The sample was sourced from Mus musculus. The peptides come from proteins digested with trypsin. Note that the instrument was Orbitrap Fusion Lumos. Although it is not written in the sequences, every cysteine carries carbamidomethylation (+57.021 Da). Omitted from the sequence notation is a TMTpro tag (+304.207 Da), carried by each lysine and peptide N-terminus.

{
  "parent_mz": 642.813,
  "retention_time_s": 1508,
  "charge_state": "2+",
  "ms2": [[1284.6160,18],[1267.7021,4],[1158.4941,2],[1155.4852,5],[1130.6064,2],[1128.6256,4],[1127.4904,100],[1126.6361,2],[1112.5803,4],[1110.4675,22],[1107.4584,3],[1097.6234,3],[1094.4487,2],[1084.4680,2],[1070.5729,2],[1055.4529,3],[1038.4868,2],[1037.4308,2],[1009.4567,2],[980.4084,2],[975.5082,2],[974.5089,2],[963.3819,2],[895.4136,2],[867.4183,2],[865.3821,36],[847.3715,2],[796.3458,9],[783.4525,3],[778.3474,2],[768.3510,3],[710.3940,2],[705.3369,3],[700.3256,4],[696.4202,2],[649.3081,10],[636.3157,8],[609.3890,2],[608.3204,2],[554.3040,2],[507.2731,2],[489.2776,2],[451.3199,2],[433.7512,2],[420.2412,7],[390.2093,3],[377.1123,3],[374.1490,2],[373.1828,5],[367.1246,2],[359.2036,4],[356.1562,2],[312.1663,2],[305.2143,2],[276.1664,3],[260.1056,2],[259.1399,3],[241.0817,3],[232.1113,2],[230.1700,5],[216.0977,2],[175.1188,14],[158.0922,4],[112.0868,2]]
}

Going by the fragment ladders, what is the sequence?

Precursor (2+) at m/z 642.813: neutral mass 1283.611 Da.

y series (read from the C-terminus; start 19.018, water plus a proton):
y1 175.1188: +156.1010 = R
y2 276.1664: +101.0476 = T
y3 390.2093: +114.0429 = N
y4 489.2776: +99.0683 = V
y5 649.3081: +160.0305 = C(+57.02)
y6 778.3474: +129.0393 = E
y7 865.3821: +87.0347 = S
MH+ exceeds the last y ion by 419.24, corresponding to D with the terminal +304.21

b series, N-terminal end first, starting from the mass of a proton (1.007):
b1 420.2412: +419.2339 = D with the terminal +304.21
b2 507.2731: +87.0319 = S
b3 636.3157: +129.0426 = E
b4 796.3458: +160.0301 = C(+57.02)
b5 895.4136: +99.0678 = V
b6 1009.4567: +114.0431 = N
Last b ion to whole peptide (MH+, less water): 257.15 = a gap that may be R + T (this step gives no order)

DSECVNTR, calculated mass 1283.610 Da, is the peptide that was matched.

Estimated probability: 99%
Marked peaks: 865.38 = y7, 1284.62 = p, 175.12 = y1, 649.31 = y5, 796.35 = b4, 636.32 = b3, 420.24 = b1, 373.18 = y3-NH3, 158.09 = y1-NH3, 276.17 = y2, 768.35 = a4, 377.11 = internal-SEC, 259.14 = y2-NH3, 390.21 = y3, 895.41 = b5, 489.28 = y4, 507.27 = b2, 778.35 = y6, 112.09 = imm R-NH3, 374.15 = internal-CVN, 305.21 = cleaved tag, 1009.46 = b6, 608.32 = a3, 847.37 = y7-H2O, 867.42 = a5